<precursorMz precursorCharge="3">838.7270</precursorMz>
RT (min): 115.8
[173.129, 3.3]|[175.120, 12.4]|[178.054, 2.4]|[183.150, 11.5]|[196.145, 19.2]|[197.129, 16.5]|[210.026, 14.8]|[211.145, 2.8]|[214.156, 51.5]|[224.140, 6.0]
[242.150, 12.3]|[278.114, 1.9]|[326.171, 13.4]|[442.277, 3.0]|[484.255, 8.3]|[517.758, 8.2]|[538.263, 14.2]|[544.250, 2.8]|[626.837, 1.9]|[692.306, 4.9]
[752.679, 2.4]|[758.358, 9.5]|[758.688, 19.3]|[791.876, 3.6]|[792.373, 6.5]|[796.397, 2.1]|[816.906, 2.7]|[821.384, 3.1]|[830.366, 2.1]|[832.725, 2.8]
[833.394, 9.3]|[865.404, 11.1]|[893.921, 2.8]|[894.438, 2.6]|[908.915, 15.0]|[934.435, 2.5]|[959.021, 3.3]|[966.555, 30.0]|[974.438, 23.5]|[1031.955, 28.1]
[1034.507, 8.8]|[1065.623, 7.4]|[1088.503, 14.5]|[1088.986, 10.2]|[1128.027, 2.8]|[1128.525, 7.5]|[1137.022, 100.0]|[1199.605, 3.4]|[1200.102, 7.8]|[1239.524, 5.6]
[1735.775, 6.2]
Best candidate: QIPLDMSFAQSFDGRAPDAYER
How sure: 0.99
Not ruled out: none found
Modified residues: none
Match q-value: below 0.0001
Stretches of unproven order: Q1-I2, A9-D13, G14-R15, A16-D18, A19-E21
Matched peaks: 175.12 = y1+, 538.26 = y4+, 821.38 = y7+, 1034.51 = y9+, 517.76 = y9++, 791.88 = y14++, 865.40 = y15++, 908.92 = y16++, 974.44 = y17++, 1031.96 = y18++, 1088.50 = y19++, 1137.02 = y20++, 242.15 = b2+, 1128.03 = y20-H2O++, 1128.53 = y20-NH3++, 224.14 = b2-H2O+, 214.16 = a2+, 832.73 = prec-H2O+++, 183.15 = int(IP-CO), 211.15 = int(IP), 326.17 = int(PLD), 544.25 = int(PLDMS), 792.37 = y14++ M+1

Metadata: Digestion of the proteins employed trypsin. The experiment used Q Exactive as its mass spectrometer.